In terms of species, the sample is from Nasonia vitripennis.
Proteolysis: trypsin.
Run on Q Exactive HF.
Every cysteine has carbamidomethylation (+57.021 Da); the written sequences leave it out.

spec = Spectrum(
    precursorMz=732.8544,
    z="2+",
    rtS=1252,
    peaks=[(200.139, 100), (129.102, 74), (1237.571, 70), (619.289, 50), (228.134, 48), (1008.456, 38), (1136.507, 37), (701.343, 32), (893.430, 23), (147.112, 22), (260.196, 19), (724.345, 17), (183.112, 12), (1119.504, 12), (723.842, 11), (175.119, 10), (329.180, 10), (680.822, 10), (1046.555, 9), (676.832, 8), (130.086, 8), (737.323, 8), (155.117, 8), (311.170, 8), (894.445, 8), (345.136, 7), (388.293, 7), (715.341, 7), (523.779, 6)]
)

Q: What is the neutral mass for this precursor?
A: 1463.694 Da = 2 × (m/z − 1.00728).

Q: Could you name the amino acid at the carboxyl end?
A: That is lysine (K).

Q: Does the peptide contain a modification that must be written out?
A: No, nothing to report.

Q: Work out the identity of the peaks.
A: 129.102 is y1-H2O; 130.086 is y1-NH3; 147.112 is y1; 200.139 is a2; 228.134 is b2; 260.196 is y2; 311.170 is b3-H2O; 329.180 is b3; 388.293 is y3; 619.289 is y10²⁺; 723.842 is parent-H2O²⁺; 724.345 is parent-NH3²⁺; 893.430 is y7; 1008.456 is y8; 1119.504 is y9-NH3; 1136.507 is y9; 1237.571 is y10

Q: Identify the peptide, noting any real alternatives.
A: NLTQDCSEEKLK, almost certain, 99%

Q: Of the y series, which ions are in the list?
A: y1, y2, y3, y7, y8, y9 and y10.

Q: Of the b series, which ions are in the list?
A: b2 and b3.